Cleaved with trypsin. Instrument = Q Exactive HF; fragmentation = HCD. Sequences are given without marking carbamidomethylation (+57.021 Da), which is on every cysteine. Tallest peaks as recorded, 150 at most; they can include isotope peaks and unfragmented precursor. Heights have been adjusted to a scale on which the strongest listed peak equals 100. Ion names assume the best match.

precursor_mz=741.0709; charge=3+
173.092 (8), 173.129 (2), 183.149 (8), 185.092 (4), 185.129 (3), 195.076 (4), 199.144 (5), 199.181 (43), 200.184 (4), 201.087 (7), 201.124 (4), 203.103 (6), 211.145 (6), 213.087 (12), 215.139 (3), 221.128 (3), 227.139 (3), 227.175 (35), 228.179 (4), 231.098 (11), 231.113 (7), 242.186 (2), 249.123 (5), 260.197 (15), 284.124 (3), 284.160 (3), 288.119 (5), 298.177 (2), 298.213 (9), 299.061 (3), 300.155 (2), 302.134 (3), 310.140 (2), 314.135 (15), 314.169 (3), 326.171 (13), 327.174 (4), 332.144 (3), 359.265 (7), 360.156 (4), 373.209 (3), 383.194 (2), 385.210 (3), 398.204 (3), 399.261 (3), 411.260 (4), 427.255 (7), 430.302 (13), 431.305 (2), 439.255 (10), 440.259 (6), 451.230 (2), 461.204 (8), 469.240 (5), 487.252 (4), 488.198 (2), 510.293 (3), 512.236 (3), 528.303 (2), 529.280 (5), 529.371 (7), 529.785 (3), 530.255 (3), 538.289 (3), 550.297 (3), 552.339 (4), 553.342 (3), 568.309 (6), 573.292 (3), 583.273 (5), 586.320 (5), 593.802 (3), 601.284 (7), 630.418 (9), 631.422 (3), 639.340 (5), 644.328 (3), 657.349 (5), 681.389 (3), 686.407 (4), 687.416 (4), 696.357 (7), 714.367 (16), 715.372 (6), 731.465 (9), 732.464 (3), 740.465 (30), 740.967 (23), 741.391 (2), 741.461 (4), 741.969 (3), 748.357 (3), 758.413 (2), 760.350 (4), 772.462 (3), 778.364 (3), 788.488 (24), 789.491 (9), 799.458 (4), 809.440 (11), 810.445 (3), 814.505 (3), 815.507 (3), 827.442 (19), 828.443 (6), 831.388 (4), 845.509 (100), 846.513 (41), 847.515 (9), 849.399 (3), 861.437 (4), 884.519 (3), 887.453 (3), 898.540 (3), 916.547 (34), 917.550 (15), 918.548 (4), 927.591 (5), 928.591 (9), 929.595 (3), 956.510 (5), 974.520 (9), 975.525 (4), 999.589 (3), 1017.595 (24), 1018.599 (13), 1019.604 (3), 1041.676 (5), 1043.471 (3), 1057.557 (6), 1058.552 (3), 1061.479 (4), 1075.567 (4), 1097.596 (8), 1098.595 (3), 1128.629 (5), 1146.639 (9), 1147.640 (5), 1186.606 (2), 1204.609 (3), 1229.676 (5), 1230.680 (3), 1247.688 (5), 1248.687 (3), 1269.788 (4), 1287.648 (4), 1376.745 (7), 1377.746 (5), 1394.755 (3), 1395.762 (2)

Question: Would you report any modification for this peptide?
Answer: Nope.

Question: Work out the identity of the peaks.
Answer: 260.197 (y2 +LK) | 359.265 (y3 +V) | 430.302 (y4 +A) | 529.371 (y5 +V) | 630.418 (y6 +T) | 731.465 (y7 +T) | 788.488 (y8 +G) | 845.509 (y9 +G) | 916.547 (y10 +A) | 1017.595 (y11 +T) | 1146.639 (y12 +E) | 1247.688 (y13 +T) | 1394.755 (y14 +F) | 227.175 (b2 +LL) | 298.213 (b3 +A) | 427.255 (b4 +E) | 528.303 (b5 +T) | 657.349 (b6 +E) | 714.367 (b7 +G) | 974.520 (b9 +IF) | 1075.567 (b10 +T) | 1204.609 (b11 +E) | 242.186 (y2-H2O) | 898.540 (y10-H2O) | 999.589 (y11-H2O) | 1128.629 (y12-H2O) | 1229.676 (y13-H2O) | 1376.745 (y14-H2O) | 510.293 (b5-H2O) | 639.340 (b6-H2O) | 696.357 (b7-H2O) | 809.440 (b8-H2O) | 956.510 (b9-H2O) | 1057.557 (b10-H2O) | 1186.606 (b11-H2O) | 1287.648 (b12-H2O) | 199.181 (a2) | 399.261 (a4) | 173.092 (int. TA) | 173.129 (int. TV-CO) | 185.092 (int. TT-H2O) | 185.129 (int. LA) | 201.087 (int. AE) | 201.124 (int. TV) | 203.103 (int. TT) | 213.087 (int. ET-H2O) | 221.128 (int. FT-CO) | 231.098 (int. ET) | 231.113 (int. FT-H2O) | 249.123 (int. FT) | 284.124 (int. AET-H2O) | 288.119 (int. TEG) | 300.155 (int. EGI) | 302.134 (int. AET) | 314.135 (int. TET-H2O) | 314.169 (int. LAE) | 332.144 (int. TET) | 373.209 (int. TTVA) | 200.184 (a2 iso1) | 228.179 (b2 iso1) | 431.305 (y4 iso1) | 631.422 (y6 iso1) | 715.372 (b7 iso1) | 732.464 (y7 iso1) | 789.491 (y8 iso1) | 810.445 (b8-H2O iso1) | 846.513 (y9 iso1) | 847.515 (y9 iso2) | 917.550 (y10 iso1) | 918.548 (y10 iso2) | 975.525 (b9 iso1) | 1018.599 (y11 iso1) | 1019.604 (y11 iso2) | 1058.552 (b10-H2O iso1) | 1147.640 (y12 iso1) | 1230.680 (y13-H2O iso1) | 1248.687 (y13 iso1) | 1377.746 (y14-H2O iso1) | 1395.762 (y14 iso1)

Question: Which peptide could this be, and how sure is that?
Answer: LLAETEGIFTETAGGTTVAVLK, near certain